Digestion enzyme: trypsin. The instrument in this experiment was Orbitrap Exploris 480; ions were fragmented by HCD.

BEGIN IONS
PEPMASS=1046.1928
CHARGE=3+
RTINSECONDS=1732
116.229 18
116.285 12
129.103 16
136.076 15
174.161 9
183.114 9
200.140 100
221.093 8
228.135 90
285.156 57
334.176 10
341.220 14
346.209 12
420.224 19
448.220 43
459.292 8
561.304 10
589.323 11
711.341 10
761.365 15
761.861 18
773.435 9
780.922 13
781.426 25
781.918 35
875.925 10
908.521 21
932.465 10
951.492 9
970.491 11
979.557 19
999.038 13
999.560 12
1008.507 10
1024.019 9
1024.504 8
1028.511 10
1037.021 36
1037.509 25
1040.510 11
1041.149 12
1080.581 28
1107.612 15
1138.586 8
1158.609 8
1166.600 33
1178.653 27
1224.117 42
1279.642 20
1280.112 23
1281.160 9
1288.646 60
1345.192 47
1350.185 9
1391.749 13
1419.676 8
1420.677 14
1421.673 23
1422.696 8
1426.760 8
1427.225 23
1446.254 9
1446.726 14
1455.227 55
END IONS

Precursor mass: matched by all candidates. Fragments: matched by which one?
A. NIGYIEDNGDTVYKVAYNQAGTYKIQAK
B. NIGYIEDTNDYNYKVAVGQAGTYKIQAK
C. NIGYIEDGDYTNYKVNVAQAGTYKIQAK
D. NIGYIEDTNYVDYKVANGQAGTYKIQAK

C
The matched b and y ions number 14 for A, 14 for B, 16 for C and 14 for D.

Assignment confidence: 99%
Fragment matches: 129.103 (y1-18), 136.076 (immonium Y), 200.140 (a2), 221.093 (int. GY), 228.135 (b2), 285.156 (b3), 334.176 (int. IGY), 346.209 (y3), 420.224 (a4), 448.220 (b4), 459.292 (y4), 561.304 (b5), 908.521 (y8), 979.557 (y9), 999.038 (y18^2), 1040.510 (p-17^3), 1080.581 (y19^2), 1107.612 (y10), 1166.600 (y21^2), 1178.653 (y11), 1224.117 (y22^2), 1279.642 (y23-18^2), 1280.112 (y23-17^2), 1288.646 (y23^2), 1455.227 (y26^2)